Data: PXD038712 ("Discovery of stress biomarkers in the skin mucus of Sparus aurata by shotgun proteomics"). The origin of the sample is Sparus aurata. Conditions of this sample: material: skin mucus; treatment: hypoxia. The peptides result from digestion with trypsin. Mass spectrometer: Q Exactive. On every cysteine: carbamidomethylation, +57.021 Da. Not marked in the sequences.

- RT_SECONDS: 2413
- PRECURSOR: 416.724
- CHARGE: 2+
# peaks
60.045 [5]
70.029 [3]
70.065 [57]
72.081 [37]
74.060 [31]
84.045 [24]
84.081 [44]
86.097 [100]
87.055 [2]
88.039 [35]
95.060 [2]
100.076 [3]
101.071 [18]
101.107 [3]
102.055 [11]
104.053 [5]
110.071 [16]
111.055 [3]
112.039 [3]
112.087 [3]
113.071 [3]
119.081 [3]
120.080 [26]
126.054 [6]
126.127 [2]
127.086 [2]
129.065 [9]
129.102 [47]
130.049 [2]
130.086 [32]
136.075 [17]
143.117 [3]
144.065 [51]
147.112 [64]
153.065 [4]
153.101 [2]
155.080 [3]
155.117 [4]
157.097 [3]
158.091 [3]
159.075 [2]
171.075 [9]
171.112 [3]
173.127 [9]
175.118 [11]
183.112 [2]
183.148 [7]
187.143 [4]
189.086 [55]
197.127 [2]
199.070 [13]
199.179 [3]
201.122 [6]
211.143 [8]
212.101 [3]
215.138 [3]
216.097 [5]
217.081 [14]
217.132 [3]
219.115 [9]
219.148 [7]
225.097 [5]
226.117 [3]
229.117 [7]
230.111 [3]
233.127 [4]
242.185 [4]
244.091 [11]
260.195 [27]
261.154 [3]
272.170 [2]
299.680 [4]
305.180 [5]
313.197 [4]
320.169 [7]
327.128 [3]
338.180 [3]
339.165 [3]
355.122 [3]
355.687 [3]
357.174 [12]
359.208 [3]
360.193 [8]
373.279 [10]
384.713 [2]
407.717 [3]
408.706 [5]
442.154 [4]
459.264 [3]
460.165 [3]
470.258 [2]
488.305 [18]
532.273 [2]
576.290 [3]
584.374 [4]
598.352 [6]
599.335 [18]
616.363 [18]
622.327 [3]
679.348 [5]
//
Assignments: y1 (147.112), y2 (260.195), y3 (373.279), y4 (488.305), y5 (616.363), y6++ (359.208), b2 (217.081), b4 (460.165), y1-H2O (129.102), y1-NH3 (130.086), y2-H2O (242.185), y5-H2O (598.352), y5-NH3 (599.335), y5-H2O++ (299.680), b2-H2O (199.070), b3-H2O (327.128), b4-H2O (442.154), a1 (88.039), a2 (189.086), precursor-H2O++ (407.717), QDL internal (357.174), QDLL internal (470.258), imm(T) (74.060), imm(Q-NH3) (84.045), imm(K-NH3) (84.081), imm(L/I) (86.097), imm(Q) (101.071), imm(K) (101.107)
Peptide call: DTQDLLK
Estimated confidence: 99%
PTMs: none
Formula: C35H61N9O14
Share of listed intensity explained: 55%
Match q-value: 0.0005
Taxon: Sparus aurata
Precursor neutral mass: 831.433 Da
Residues the ladder does not order: none